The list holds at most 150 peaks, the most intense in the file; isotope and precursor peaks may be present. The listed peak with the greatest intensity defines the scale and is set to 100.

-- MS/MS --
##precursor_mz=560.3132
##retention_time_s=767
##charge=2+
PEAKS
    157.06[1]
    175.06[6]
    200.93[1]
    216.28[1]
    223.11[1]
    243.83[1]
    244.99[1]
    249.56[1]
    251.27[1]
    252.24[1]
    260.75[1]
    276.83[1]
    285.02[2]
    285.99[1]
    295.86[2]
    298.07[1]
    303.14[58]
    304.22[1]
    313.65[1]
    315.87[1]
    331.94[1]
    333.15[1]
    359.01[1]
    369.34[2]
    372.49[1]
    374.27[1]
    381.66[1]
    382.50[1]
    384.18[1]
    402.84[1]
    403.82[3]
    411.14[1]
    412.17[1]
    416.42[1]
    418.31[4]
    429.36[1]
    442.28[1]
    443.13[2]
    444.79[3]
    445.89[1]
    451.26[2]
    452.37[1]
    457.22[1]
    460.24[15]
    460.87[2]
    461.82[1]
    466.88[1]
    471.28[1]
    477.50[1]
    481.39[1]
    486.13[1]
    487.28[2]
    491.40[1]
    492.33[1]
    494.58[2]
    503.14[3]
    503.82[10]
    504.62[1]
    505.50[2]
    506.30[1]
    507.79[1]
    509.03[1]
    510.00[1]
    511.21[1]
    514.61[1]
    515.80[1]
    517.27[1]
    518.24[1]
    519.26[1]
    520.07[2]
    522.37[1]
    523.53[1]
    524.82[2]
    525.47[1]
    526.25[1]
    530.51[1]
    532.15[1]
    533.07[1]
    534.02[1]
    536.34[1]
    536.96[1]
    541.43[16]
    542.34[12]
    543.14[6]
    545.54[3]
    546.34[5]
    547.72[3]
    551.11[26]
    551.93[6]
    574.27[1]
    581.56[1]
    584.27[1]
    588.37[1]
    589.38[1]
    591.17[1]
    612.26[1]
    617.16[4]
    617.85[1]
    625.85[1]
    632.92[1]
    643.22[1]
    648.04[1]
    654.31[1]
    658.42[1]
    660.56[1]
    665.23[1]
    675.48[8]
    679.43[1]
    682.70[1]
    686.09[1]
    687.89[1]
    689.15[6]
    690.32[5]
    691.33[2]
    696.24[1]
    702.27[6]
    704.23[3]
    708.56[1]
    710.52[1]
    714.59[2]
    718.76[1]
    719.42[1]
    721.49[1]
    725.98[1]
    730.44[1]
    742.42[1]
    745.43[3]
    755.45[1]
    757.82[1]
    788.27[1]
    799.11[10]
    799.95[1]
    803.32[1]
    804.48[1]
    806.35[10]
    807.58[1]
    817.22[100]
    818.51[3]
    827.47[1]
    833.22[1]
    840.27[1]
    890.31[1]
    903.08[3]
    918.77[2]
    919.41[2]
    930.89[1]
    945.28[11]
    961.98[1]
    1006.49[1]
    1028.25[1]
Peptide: ISIMEKDKR
Confidence: 0.99
PTMs: none; Calculated mass: 1118.6118 Da; Error: +0.1 ppm; Explained intensity: 59%; Backbone bonds with an ion: 8 of 8; Protein's organism: Akkermansia muciniphila; Residues the ladder does not order: none
Assignments: 175.06 (y1), 285.02 (y2-H2O), 303.14 (y2), 403.82 (y6²⁺), 418.31 (y3), 460.24 (y7²⁺), 503.82 (y8²⁺), 546.34 (y4), 551.11 (p-H2O²⁺), 675.48 (y5), 702.27 (b6), 799.11 (b7-H2O), 799.95 (b7-H2O+i), 806.35 (y6), 817.22 (b7), 945.28 (b8)

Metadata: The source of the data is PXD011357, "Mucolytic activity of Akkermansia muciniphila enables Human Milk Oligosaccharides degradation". Organism of origin: Akkermansia muciniphila ATCC BAA-835. Sample details: strain: Muc T (ATCC BAA-835); material: cells; genotype: wild type; medium: basal medium with 0.5% purified mucin; time: 15 h. The protein sample was treated with trypsin for digestion. MS/MS on LTQ Orbitrap, fragmentation by CID. Fragment masses are of low resolution, good to about 0.5 m/z.